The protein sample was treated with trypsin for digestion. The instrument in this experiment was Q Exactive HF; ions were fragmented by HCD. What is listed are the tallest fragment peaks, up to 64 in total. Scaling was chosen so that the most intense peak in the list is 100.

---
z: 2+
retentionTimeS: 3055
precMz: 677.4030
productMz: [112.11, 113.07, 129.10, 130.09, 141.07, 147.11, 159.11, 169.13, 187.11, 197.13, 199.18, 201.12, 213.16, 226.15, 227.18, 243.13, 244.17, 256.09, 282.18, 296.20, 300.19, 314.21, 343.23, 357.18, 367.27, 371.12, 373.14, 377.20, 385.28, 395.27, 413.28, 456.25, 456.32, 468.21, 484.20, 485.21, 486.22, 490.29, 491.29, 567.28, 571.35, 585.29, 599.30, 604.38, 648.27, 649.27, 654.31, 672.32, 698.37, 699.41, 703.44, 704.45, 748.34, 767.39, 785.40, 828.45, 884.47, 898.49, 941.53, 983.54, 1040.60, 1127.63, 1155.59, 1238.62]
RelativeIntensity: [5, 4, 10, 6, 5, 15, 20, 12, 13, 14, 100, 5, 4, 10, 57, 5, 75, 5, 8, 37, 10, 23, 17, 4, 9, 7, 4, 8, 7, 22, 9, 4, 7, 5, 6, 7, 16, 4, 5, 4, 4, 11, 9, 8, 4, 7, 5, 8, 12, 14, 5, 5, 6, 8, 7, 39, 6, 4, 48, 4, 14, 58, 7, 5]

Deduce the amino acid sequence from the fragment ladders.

The precursor, m/z 677.4030 with charge state 2+, has neutral mass 1352.791 Da.

From the C-terminus, the y series, with water plus one proton (19.018) as its origin:
y1 147.11: +128.09 = K
y2 244.17: +97.06 = P
y3 343.23: +99.06 = V
y4 456.32: +113.09 = L/I
y6 699.41: +243.09 = perhaps D + Q, or E + N, or G + W (order unknown)
y7 828.45: +129.04 = E
y8 941.53: +113.08 = L/I
y9 1040.60: +99.07 = V
y10 1127.63: +87.03 = S
Whole peptide (MH+) minus the last y ion: 226.17 = possibly L/I + L/I

From the N-terminus, the b series, with one proton (1.007) as its origin:
b2 227.18: +226.17 = possibly L/I + L/I
b3 314.21: +87.03 = S
b4 413.28: +99.07 = V
b ion 898.49: +485.21 = a gap (residues unknown)

These steps get as far as [gap 226.17]SVLE[gap 243.09]LVPK, leaving the gaps open. Each L may be isoleucine.

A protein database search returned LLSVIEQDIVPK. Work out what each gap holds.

LL weighs 226.168, for the gap of 226.17.
QD weighs 243.086, for the gap of 243.09.
Calculated mass 1352.792 Da; observed 1352.791 Da.

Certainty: 99%
Peak annotations: y1 at 147.11 | y2 at 244.17 | y3 at 343.23 | y4 at 456.32 | y6 at 699.41 | y7 at 828.45 | y8 at 941.53 | y9 at 1040.60 | y10 at 1127.63 | b2 at 227.18 | b3 at 314.21 | b4 at 413.28 | b8 at 898.49 | y1-H2O at 129.10 | y1-NH3 at 130.09 | y2-H2O at 226.15 | b3-H2O at 296.20 | b4-H2O at 395.27 | a2 at 199.18 | a4 at 385.28 | int. SV-CO at 159.11 | int. VP-CO at 169.13 | int. SV at 187.11 | int. VP at 197.13 | int. LS at 201.12 | int. VI at 213.16 | int. IE at 243.13 | int. LSV-H2O at 282.18 | int. LSV at 300.19 | int. QDI at 357.18 | int. EQD at 373.14 | int. QDIV at 456.25 | int. IEQD at 486.22